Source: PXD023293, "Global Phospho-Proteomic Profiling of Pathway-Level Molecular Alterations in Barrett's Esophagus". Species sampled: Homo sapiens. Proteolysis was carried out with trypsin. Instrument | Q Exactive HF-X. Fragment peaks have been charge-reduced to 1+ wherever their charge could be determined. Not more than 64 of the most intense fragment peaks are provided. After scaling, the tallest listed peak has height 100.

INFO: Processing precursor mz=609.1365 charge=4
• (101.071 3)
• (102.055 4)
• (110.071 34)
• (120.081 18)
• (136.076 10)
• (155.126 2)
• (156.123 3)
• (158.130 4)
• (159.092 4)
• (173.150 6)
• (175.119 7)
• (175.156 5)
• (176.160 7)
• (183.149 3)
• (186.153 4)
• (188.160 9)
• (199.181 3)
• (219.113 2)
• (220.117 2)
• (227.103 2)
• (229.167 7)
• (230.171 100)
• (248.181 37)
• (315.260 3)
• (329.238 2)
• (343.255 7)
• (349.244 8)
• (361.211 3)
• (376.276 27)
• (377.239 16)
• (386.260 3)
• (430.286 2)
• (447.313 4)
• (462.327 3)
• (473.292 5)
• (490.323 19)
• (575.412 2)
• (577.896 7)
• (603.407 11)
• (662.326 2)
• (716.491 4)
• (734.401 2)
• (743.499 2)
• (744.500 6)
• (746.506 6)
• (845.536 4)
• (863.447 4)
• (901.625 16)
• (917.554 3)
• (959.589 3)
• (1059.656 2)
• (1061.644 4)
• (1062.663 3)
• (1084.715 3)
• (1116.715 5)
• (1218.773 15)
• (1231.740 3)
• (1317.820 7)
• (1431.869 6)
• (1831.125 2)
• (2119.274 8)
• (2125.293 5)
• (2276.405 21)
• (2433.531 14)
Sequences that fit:
- (+229.16)-FLILEK(+229.16)DNTPAK(+229.16)K(+229.16) (98%)
Calculated mass: 2432.5178 Da; Precursor error: -0.4 ppm; Explained intensity: 49%; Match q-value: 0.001; From protein: Collagen alpha-1(XVII) chain (COL17A1, Q9UMD9)
Peak identities:
102.06 imm(E)
120.08 imm(F)
230.17 cleaved tag
349.24 a1
376.28 y1
377.24 b1
462.33 a2
490.32 b2
575.41 a3
603.41 b3
716.49 b4
845.54 b5
901.63 y4
1116.72 y6
1231.74 y7
1317.82 b7
1431.87 b8
1831.13 y10
2433.53 parent